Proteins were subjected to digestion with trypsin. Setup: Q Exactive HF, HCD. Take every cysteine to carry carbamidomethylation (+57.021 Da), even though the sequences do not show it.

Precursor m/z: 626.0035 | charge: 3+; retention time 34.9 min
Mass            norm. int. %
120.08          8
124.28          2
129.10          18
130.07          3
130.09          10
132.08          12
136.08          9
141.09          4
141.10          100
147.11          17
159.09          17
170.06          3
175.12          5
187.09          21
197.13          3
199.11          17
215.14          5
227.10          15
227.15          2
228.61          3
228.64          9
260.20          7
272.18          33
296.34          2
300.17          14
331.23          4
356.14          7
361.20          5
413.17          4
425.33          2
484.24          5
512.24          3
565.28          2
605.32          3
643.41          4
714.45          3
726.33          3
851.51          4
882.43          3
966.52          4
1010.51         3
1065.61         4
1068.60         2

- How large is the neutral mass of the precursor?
  Result 1874.989 Da; calc: (m/z − 1.00728) × 3.

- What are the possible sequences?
  LWPEEGVVDHAGIAAALK
P(correct): 0.99

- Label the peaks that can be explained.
  129.10 y_1-H2O
130.09 y_1-NH3
147.11 y_1
159.09 imm W
228.64 y_5-NH3++
260.20 y_2
272.18 a_2
300.17 b_2
331.23 y_3
356.14 int. PEE
413.17 int. PEEG
643.41 y_7
714.45 y_8
851.51 y_9
966.52 y_10
1065.61 y_11